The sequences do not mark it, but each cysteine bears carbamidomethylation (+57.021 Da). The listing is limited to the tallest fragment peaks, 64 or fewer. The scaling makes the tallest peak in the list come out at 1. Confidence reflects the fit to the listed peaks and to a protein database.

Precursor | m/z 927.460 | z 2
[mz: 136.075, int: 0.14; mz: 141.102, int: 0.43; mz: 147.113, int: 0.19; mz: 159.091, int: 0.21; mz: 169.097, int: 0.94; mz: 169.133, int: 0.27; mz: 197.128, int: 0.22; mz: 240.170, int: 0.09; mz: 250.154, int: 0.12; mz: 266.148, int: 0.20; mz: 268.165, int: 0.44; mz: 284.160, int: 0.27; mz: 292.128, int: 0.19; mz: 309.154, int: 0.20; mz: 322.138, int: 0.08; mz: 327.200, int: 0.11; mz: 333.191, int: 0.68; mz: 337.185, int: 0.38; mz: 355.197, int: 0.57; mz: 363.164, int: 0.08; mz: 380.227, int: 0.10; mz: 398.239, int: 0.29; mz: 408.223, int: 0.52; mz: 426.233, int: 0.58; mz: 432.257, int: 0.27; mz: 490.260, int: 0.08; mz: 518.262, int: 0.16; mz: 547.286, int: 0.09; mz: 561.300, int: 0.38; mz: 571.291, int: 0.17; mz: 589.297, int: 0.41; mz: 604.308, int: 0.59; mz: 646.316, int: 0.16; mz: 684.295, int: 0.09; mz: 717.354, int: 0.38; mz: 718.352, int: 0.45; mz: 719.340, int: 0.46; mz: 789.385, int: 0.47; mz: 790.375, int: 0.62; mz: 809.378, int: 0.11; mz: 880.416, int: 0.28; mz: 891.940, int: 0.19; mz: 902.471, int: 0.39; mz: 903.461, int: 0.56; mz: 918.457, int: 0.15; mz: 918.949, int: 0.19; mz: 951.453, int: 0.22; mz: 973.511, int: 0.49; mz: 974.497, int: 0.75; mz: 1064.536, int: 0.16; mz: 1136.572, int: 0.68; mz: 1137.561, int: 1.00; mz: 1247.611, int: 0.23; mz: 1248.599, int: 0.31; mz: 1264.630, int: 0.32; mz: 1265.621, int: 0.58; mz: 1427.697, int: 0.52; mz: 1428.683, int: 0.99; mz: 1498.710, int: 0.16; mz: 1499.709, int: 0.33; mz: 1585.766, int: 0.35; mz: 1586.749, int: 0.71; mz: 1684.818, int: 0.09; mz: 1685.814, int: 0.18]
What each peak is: 147.113 = y1 +K | 333.191 = y2 +W | 432.257 = y3 +V | 547.286 = y4 +D | 604.308 = y5 +G | 719.340 = y6 +N(deam) | 790.375 = y7 +A | 903.461 = y8 +L | 974.497 = y9 +A | 1137.561 = y10 +Y | 1265.621 = y11 +Q | 1428.683 = y12 +Y | 1499.709 = y13 +A | 1586.749 = y14 +S | 1685.814 = y15 +V | 891.940 = y16²⁺ +P | 169.097 = b2 +AP | 268.165 = b3 +V | 355.197 = b4 +S | 426.233 = b5 +A | 589.297 = b6 +Y | 717.354 = b7 +Q | 880.416 = b8 +Y | 951.453 = b9 +A | 1064.536 = b10 +L | 1247.611 = y11-H2O | 1248.599 = y11-NH3 | 250.154 = b3-H2O | 337.185 = b4-H2O | 408.223 = b5-H2O | 571.291 = b6-H2O | 141.102 = a2 | 240.170 = a3 | 327.200 = a4 | 398.239 = a5 | 561.300 = a6 | 918.457 = p-H2O²⁺ | 918.949 = p-NH3²⁺ | 169.133 = internal PV-CO | 197.128 = internal PV | 266.148 = internal PVS-H2O | 284.160 = internal PVS | 292.128 = internal YQ | 322.138 = internal SAY | 363.164 = internal AYQ | 518.262 = internal PVSAY | 646.316 = internal PVSAYQ | 136.075 = imm(Y) | 159.091 = imm(W)
Rank 1: APVSAYQYALAN(deam)GDVWK
Est. probability: 0.90
Could also be: APVSAYQYALANGDVWK isolated at M+1 (0.05)
A deamidated peptide is hard to tell from a heavier isotope of the unmodified one.

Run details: The sample was taken from Homo sapiens. Proteins were proteolysed with trypsin. Fragment ions were generated by HCD.